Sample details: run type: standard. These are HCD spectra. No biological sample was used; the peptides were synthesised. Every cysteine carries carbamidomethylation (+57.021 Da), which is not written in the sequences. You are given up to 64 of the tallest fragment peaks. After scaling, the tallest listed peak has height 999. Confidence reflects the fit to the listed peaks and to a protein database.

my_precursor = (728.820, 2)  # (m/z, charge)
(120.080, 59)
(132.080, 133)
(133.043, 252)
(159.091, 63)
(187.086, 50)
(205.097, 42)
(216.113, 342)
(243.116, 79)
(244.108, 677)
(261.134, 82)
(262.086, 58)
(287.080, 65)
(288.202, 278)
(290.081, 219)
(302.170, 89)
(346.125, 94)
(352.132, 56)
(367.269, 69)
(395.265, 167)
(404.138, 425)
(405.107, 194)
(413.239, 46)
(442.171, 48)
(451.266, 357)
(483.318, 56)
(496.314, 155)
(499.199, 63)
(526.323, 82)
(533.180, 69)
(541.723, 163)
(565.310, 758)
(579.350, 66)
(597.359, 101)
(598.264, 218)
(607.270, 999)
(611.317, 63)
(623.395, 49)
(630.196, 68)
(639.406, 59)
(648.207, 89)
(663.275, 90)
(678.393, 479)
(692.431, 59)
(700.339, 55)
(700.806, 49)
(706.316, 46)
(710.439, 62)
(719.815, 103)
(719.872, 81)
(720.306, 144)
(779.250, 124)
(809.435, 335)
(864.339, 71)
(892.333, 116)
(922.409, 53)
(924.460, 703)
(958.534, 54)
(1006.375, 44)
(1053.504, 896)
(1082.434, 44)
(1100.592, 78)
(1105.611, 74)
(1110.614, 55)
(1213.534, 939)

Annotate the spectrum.
y2+ +RI at 288.202; y3+ +Y at 451.266; y4+ +N at 565.310; y5+ +L at 678.393; y6+ +M at 809.435; y7+ +D at 924.460; y8+ +E at 1053.504; y9+ +C at 1213.534; y9++ at 607.270; b2+ +GW at 244.108; b3+ +C at 404.138; b4+ +E at 533.180; b5+ +D at 648.207; b6+ +M at 779.250; b7+ +L at 892.333; b8+ +N at 1006.375; b10++ +YR at 663.275; y9-H2O++ at 598.264; b5-H2O+ at 630.196; a2+ at 216.113; a7+ at 864.339; p-H2O++ at 719.815; p-NH3++ at 720.306; internal CE-CO at 262.086; internal CE at 290.081; internal CED at 405.107; imm C(cam) at 133.043; imm W at 159.091

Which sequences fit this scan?
GWCEDMLNYRI (confidence 0.99)

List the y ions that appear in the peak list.
y2, y3, y4, y5, y6, y7, y8 and y9.

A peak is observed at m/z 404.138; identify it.
m/z 404.138: b3+, the first 3 residues (GWC), charge 1+.

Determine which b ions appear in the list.
b2, b3, b4, b5, b6, b7, b8 and b10.

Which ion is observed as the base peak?
Identity of m/z 607.270: y9++ - the last 9 residues (CEDMLNYRI), charge 2+.